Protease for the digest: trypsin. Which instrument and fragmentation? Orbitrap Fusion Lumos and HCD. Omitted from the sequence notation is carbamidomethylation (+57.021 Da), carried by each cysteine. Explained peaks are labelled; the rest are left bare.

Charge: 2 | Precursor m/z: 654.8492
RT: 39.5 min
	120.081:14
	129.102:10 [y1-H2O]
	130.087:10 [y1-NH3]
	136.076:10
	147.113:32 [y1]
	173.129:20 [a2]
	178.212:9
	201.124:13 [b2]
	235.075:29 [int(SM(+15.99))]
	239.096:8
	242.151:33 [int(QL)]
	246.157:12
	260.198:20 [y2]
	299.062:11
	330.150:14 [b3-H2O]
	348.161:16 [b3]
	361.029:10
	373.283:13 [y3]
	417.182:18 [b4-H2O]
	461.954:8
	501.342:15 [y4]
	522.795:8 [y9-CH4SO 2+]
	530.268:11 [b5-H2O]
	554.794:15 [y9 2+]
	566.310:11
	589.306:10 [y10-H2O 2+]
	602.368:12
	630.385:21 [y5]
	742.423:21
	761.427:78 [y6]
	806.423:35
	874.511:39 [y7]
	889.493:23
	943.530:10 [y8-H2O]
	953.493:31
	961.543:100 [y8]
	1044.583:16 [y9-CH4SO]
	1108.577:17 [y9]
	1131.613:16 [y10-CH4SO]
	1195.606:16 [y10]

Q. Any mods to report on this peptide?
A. Yes. To be listed: oxidation on M3.

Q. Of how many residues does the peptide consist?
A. It has 11 residues.

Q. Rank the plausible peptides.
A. LSM(+15.99)SLMEQLLK
Reliability: very high
Next best: nothing close